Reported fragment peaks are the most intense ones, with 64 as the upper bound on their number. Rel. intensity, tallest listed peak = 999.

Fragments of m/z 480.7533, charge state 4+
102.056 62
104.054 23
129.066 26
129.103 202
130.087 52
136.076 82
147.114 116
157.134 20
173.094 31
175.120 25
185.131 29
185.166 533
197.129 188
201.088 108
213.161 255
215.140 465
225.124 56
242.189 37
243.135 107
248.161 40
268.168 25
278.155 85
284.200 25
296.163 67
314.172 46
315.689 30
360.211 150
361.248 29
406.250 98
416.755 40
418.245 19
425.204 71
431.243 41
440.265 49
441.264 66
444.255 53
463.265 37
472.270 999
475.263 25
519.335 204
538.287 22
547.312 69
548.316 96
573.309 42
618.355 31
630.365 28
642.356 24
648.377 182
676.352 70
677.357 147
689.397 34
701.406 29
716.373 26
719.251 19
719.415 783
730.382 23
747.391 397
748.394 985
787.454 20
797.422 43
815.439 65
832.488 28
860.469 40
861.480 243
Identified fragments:
y1 +R: 175.120
y3 +KD: 418.245
y5 +SL: 618.355
y6 +A: 689.397
y8(2+) +PT: 444.255
b6-H2O: 716.373
immonium Y: 136.076
Sequence: LYVKDDGQNPTASLKDR
Assignment confidence: highly likely
Modifications: none
Formula: C82H134N24O29
Calculated mass: 1918.9749 Da
Precursor mass error: +4.8 ppm
Source protein: Threonine synthase (DEACI_0294, A0A8S0WHY0)
Organism: Acididesulfobacillus acetoxydans
Neutral mass: 1918.984 Da
Further peaks fit a co-eluting peptide: VLAEGELTK/2 at m/z 480.28, with y1 147.114, b2 213.161, y2 248.161, b3 284.200, y3 361.248, y5 547.312, y6 676.352, y7 747.391

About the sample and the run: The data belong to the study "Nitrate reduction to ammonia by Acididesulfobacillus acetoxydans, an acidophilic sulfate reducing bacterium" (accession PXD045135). Species: Acididesulfobacillus acetoxydans. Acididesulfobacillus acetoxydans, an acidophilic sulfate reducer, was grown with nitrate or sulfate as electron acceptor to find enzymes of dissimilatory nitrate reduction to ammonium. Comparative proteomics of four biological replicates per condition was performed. Sample conditions: strain: DSM 29876; material: cells; medium: anoxic basal medium with glycerol and yeast extract; time: mid-exponential phase; treatment: sulfate as electron acceptor (20 mM sulfate). The protein sample was treated with trypsin for digestion. MS/MS on Orbitrap Exploris 480, fragmentation by HCD.